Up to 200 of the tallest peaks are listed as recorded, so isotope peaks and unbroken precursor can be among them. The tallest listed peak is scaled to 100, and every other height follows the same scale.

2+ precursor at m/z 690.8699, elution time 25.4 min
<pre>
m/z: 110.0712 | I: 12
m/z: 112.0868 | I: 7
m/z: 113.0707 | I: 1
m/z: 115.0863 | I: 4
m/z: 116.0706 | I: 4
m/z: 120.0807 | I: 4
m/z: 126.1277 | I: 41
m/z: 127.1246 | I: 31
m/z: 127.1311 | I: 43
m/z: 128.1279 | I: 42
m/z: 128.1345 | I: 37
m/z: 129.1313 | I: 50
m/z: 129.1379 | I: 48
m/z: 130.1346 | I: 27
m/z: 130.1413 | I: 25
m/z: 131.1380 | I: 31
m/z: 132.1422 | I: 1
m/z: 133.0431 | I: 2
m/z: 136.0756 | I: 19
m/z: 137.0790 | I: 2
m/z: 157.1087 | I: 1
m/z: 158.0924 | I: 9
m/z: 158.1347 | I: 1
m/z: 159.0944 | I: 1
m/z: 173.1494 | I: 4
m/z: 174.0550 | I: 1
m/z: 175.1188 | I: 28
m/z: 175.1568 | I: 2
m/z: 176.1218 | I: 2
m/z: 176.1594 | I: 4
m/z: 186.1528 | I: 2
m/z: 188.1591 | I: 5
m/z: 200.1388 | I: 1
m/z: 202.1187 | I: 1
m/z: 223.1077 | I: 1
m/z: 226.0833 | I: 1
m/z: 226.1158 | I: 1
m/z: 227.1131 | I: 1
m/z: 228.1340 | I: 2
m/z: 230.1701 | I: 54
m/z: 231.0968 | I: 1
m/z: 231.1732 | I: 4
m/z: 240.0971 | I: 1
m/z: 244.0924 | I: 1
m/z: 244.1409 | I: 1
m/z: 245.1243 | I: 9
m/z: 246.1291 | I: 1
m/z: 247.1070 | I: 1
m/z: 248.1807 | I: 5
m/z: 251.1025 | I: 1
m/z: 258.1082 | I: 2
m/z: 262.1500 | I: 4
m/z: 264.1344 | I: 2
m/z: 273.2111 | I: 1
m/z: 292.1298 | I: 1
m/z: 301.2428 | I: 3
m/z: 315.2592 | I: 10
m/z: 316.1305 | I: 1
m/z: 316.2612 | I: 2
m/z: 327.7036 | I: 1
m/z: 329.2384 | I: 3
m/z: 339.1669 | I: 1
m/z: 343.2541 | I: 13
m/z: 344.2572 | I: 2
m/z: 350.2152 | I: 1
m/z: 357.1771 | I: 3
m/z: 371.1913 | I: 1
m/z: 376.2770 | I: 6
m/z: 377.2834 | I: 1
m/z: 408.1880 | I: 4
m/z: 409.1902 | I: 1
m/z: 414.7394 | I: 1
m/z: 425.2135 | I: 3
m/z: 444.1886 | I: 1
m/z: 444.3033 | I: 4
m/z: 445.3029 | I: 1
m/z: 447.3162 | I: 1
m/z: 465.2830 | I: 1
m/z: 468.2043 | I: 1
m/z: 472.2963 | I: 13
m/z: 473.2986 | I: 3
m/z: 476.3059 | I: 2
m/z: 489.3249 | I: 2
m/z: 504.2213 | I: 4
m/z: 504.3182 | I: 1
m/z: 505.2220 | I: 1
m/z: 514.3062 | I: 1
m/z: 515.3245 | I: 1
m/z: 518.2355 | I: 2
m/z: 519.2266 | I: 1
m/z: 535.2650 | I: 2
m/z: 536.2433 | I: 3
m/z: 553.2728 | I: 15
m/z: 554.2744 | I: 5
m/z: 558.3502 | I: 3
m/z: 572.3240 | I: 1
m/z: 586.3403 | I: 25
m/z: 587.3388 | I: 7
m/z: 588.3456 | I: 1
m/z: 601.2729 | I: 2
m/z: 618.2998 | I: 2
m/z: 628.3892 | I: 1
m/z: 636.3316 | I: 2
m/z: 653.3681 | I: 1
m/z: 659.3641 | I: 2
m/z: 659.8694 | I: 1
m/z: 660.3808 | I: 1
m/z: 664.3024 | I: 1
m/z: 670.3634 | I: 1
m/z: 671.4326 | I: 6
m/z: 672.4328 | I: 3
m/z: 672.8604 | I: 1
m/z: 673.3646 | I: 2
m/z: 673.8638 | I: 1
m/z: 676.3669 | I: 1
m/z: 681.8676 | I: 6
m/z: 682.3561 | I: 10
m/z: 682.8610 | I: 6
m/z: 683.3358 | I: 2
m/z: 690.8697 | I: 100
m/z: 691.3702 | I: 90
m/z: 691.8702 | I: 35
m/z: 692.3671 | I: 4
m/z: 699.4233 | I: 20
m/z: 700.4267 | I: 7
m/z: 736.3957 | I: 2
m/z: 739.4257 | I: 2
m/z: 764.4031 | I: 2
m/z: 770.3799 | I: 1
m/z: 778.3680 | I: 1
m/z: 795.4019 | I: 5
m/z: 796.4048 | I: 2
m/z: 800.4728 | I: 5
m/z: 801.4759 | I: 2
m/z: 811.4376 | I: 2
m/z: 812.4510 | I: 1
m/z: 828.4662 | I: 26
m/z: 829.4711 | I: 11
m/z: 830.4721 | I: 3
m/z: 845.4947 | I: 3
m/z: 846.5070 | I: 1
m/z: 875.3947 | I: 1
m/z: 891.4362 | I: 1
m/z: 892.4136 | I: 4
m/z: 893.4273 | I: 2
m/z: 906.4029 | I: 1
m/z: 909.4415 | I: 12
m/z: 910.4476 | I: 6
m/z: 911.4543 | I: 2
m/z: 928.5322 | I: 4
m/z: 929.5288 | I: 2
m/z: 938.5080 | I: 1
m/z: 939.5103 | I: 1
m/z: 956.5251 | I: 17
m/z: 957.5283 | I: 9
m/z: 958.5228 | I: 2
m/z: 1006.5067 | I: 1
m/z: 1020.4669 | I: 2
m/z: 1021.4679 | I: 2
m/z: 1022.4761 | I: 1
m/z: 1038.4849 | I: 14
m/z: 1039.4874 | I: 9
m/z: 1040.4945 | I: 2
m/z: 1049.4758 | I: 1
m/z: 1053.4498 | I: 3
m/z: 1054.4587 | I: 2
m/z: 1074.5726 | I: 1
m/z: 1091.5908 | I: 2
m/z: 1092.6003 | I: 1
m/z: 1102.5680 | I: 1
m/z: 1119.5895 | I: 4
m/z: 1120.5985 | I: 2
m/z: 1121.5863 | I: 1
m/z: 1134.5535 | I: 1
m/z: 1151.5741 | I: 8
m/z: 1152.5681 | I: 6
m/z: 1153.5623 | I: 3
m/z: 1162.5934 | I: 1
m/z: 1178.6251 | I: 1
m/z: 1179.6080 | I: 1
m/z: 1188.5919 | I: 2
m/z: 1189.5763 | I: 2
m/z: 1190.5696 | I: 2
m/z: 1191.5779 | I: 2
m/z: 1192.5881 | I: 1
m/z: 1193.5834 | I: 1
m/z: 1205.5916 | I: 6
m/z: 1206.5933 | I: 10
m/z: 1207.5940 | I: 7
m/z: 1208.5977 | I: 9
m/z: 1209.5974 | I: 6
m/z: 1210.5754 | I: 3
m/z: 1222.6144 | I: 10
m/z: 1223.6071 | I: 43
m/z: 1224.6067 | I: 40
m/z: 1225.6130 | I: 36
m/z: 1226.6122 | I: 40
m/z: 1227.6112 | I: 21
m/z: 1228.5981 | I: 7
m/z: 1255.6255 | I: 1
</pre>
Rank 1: (tmt)-LENLEQYSR
Certainty: very strong
Mods: a TMT 6/10/11-plex tag on the N-terminus
Calculated mass: 1379.7248 Da
Cleavages seen: 8 of 8
From protein: Neuronal pentraxin-1 (NPTX1, Q15818)
Location: 144-152
Precursor neutral mass: 1379.725 Da
Residues the ladder does not order: none
Ions assigned:
690.87	p^2
691.37	p^2 13C
230.17	cleaved tag
129.13	reporter
129.14	reporter
127.13	reporter
128.13	reporter
126.13	reporter
128.13	reporter
691.87	p^2 13C2
127.12	reporter
131.14	reporter
175.12	y1
130.13	reporter
828.47	b5
586.34	b3
130.14	reporter
699.42	b4
136.08	imm(Y)
956.53	b6
553.27	y4
1038.48	y8
472.30	b2
343.25	b1
909.44	y7
829.47	b5 13C
315.26	a1
682.36	p-NH3^2
158.09	y1-NH3
245.12	y2-NH3
957.53	b6 13C
1039.49	y8 13C
587.34	b3 13C
700.43	b4 13C
112.09	imm(R-NH3)
671.43	a4
910.45	y7 13C
682.86	p-NH3^2 13C
681.87	p-H2O^2
800.47	a5
554.27	y4 13C
795.40	y6
928.53	a6
1119.59	b7
231.17	cleaved tag 13C
408.19	y3-NH3
692.37	p^2 13C3
262.15	y2
444.30	a2
892.41	y7-NH3
473.30	b2 13C
425.21	y3
536.24	y4-NH3
558.35	a3
830.47	b5 13C2
357.18	internal ENL
672.43	a4 13C
1120.60	b7 13C
801.48	a5 13C
1020.47	y8-H2O
796.40	y6 13C
1091.59	a7
1040.49	y8 13C2
911.45	y7 13C2
929.53	a6 13C
1021.47	y8-H2O 13C
344.26	b1 13C
264.13	internal QY-CO
535.27	y4-H2O
228.13	internal NL
316.26	a1 13C
258.11	internal EQ
176.12	y1 13C
811.44	b5-NH3
137.08	imm(Y) 13C
292.13	internal QY
159.09	y1-NH3 13C
223.11	internal YS-CO
371.19	internal LEQ
240.10	internal EQ-H2O
246.13	y2-NH3 13C
251.10	internal YS
244.09	internal EN
938.51	b6-H2O
409.19	y3-NH3 13C
157.11	y1-H2O
132.14	reporter 13C
226.08	internal EN-H2O
200.14	internal NL-CO
339.17	internal ENL-H2O
1022.48	y8-H2O 13C2
891.44	y7-H2O
445.30	a2 13C
588.35	b3 13C2
778.37	y6-NH3
244.14	y2-H2O
1092.60	a7 13C
664.30	y5-H2O
1102.57	b7-NH3

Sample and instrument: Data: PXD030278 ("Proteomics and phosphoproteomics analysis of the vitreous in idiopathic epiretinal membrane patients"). The origin of the sample is Homo sapiens. Sample details: material: vitreous humor. Enzyme used for proteolysis: trypsin. The instrument was Orbitrap Exploris 480, and the fragmentation method was HCD.